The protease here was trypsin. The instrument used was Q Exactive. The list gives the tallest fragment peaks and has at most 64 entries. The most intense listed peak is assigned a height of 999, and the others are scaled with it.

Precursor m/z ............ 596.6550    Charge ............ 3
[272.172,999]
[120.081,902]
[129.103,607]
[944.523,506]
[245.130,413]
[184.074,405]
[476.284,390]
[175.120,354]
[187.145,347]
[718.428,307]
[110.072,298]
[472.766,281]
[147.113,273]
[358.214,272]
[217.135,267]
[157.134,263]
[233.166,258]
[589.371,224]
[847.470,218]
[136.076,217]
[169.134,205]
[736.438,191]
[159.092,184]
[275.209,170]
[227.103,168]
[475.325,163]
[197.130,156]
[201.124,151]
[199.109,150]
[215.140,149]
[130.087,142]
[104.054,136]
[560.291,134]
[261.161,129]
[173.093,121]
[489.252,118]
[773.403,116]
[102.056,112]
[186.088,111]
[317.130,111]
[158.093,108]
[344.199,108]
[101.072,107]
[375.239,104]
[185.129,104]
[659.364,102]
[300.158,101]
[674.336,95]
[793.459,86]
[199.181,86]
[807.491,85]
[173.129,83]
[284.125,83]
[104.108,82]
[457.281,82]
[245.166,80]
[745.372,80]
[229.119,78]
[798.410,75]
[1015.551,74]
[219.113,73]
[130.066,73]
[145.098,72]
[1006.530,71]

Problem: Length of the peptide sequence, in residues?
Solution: 16 residues in total.

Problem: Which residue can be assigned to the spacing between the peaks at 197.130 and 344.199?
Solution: A residue mass of 147.068, that of phenylalanine (F), matches the observed gap of 147.069.

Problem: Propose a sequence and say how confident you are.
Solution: VPFIMANAPEGWSLKK (0.99)

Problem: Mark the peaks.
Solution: imm E 102.056, imm M 104.054, imm F 120.081, y1-18 129.103, y1-17 130.087, y1 147.113, imm W 159.092, a2 169.134, b2 197.130, y2 275.209, int. PEG 284.125, int. MAN 317.130, b3 344.199, int. PFI 358.214, b4 457.281, y8(2+) 472.766, y4 475.325, int. PFIM 489.252, int. PFIMA 560.291, b6 659.364, int. PFIMAN 674.336, y6 718.428, b7 773.403, y7 847.470, y8 944.523, y9 1015.551